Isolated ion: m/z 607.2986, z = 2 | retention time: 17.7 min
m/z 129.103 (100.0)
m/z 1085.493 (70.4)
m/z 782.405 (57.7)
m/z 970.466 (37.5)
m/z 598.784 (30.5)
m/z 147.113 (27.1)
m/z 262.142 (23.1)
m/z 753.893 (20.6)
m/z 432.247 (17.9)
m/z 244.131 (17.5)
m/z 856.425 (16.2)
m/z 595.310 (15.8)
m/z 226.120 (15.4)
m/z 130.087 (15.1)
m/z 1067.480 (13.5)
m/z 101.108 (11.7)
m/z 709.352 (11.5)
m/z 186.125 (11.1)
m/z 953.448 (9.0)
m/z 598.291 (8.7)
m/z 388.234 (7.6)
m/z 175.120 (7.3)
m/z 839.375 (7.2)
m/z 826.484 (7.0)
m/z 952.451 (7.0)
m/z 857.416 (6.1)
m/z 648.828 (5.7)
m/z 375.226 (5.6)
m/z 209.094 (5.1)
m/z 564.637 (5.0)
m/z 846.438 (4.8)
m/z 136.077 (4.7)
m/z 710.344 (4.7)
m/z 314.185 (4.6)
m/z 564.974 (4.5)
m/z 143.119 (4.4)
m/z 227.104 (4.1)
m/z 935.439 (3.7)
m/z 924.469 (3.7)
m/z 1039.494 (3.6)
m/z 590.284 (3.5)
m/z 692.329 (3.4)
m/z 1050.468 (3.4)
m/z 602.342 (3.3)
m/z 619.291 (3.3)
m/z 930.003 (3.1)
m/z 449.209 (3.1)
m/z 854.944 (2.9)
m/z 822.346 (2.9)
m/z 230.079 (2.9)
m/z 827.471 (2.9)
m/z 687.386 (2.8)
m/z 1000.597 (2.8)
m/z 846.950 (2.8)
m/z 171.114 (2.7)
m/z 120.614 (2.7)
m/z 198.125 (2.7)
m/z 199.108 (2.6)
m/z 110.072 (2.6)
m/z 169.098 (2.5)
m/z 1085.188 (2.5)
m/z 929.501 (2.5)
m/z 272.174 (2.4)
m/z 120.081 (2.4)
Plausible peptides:
- KN[Deamidated]NFNYGLDK | 99%
PTMs: deamidation on N2 | Error: +4.2 ppm | Matched intensity: 71% | Cleavages seen: 9 of 9 | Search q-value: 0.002 | Precursor neutral mass: 1212.583 Da | Stretches of unproven order: none
What each peak is:
147.11,y1
262.14,y2
375.23,y3
432.25,y4
595.31,y5
709.35,y6
856.43,y7
970.47,y8
1085.49,y9
244.13,b2
619.29,b5
839.38,b7
952.45,b8
1067.48,b9
129.10,y1-H2O
130.09,y1-NH3
692.33,y6-NH3
953.45,y8-NH3
226.12,b2-H2O
227.10,b2-NH3
822.35,b7-NH3
935.44,b8-NH3
1050.47,b9-NH3
101.11,a1
1039.49,a9
598.29,parent-H2O^2+
598.78,parent-NH3^2+
143.12,int GL-CO
171.11,int GL
230.08,int N[Deamidated]N
120.08,Imm-F
136.08,Imm-Y

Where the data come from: The sample was obtained from Desulfofundulus sp. TPOSR. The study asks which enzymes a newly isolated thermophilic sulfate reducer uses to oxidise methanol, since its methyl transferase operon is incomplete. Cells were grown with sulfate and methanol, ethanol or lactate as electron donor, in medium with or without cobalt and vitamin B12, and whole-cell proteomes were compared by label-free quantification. The sample: strain: TPOSR (DSM 110707); genome: GCF_011393055.1; material: cells; treatment: lactate (20 mM) as electron donor; time: mid-exponential phase. Proteolytic enzyme: trypsin. These are HCD spectra acquired on Orbitrap Exploris 480.